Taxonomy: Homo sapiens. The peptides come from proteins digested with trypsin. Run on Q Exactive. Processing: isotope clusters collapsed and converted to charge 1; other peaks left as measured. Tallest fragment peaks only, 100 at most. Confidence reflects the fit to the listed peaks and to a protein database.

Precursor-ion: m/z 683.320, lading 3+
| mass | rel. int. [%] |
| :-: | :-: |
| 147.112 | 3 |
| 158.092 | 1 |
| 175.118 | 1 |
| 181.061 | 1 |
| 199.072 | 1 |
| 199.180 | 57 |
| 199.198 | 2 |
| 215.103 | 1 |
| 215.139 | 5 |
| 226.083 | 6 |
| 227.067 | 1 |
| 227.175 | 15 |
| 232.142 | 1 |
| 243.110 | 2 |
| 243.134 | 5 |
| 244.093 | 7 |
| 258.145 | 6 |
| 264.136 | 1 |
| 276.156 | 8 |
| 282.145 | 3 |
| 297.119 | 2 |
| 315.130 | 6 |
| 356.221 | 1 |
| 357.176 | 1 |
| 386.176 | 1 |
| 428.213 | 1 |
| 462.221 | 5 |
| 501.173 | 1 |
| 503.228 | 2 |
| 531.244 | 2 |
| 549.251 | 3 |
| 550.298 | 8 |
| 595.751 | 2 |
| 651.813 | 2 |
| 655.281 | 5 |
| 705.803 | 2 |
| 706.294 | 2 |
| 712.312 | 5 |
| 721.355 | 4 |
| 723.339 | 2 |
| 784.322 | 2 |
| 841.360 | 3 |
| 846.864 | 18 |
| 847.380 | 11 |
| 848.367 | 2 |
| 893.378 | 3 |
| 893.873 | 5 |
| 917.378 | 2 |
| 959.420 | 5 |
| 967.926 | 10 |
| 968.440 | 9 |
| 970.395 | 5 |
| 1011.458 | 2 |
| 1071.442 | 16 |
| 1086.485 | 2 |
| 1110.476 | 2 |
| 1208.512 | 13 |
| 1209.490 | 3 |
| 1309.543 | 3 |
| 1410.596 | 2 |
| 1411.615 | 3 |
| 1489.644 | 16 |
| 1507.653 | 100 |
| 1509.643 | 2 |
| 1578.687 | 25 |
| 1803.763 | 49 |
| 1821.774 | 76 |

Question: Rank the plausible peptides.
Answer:
1. IIENAPTTHTEEYSGEEK, probability 99%

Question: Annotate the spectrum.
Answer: y_1 at 147.112; a_2 at 199.180; internal IE-CO at 215.139; internal EN-H2O at 226.083; b_2 at 227.175; internal IE at 243.134; internal EN at 244.093; y_2-H2O at 258.145; y_2 at 276.156; internal ENA-H2O at 297.119; internal ENA at 315.130; b_3 at 356.221; internal IEN at 357.176; internal IENA at 428.213; y_4 at 462.221; y_5-H2O at 531.244; y_5 at 549.251; y_10-H2O(2+) at 595.751; y_11(2+) at 655.281; y_12(2+) at 705.803; y_6 at 712.312; y_7 at 841.360; y_15(2+) at 846.864; y_17-NH3(2+) at 959.420; y_17(2+) at 967.926; y_8 at 970.395; y_9 at 1071.442; y_10 at 1208.512; y_11 at 1309.543; y_12 at 1410.596; y_13-H2O at 1489.644; y_13 at 1507.653; y_14 at 1578.687; y_16-H2O at 1803.763; y_16 at 1821.774

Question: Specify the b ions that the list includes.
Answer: b2 and b3.

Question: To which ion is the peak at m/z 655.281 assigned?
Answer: m/z 655.281 is assigned as y_11(2+), that is, the last 11 residues (THTEEYSGEEK), charge 2+.